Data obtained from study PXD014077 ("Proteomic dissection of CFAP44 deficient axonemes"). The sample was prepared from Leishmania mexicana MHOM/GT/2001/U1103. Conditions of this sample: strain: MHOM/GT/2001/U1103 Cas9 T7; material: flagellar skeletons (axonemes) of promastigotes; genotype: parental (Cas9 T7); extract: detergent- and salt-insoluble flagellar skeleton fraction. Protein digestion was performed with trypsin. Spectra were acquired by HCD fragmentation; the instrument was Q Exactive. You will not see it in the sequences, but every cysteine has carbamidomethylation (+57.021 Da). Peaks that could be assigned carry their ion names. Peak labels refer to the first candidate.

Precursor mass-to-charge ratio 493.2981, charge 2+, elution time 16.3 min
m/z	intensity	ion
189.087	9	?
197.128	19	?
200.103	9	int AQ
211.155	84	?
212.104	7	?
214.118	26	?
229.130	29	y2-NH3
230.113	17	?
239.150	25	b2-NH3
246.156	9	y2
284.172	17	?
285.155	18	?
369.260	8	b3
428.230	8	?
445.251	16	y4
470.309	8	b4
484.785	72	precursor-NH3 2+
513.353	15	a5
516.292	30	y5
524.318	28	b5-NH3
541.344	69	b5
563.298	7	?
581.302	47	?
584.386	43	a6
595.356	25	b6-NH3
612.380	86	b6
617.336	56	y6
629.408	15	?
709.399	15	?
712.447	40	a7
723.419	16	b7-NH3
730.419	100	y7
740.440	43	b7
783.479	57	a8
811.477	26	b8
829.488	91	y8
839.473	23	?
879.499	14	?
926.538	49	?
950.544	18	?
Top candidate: RVLTAAQAR, 0.99
Chemical formula: C41H76N16O12 | Calculated mass: 984.5829 Da | Mass error: -1.2 ppm | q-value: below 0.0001 | Measured neutral mass: 984.582 Da | Order taken from the database: none